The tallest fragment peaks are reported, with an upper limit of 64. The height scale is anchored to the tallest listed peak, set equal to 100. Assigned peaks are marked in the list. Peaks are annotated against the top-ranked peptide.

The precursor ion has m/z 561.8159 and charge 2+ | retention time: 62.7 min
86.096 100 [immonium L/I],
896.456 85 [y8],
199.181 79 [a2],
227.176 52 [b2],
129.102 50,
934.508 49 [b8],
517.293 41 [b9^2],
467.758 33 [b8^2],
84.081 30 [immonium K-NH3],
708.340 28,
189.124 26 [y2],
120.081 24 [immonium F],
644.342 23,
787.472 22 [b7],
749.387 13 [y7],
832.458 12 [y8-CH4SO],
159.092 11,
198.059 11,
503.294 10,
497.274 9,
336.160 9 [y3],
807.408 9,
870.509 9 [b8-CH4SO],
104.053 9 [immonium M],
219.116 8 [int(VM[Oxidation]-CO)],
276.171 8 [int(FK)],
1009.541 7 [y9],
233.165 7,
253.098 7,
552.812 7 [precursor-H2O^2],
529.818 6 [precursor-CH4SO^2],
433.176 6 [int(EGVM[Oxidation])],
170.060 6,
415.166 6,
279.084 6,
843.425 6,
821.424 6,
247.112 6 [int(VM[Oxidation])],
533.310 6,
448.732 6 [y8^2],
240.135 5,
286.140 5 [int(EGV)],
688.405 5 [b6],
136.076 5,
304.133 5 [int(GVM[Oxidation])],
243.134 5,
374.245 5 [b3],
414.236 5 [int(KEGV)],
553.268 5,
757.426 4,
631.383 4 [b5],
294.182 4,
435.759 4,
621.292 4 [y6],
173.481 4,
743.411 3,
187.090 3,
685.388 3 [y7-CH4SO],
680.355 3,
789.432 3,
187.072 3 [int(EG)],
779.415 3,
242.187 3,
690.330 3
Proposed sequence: LLFKEGVM[Oxidation]VA 0.99
Chemical formula: C52H87N11O14S
Calculated monoisotopic mass: 1121.6155 Da
Precursor error: +1.6 ppm
Cleavages seen: 9 of 9
Measured neutral mass: 1121.617 Da

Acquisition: The sample was sourced from Homo sapiens. The peptides were measured without protease digestion. Instrument = Orbitrap Fusion; fragmentation = HCD.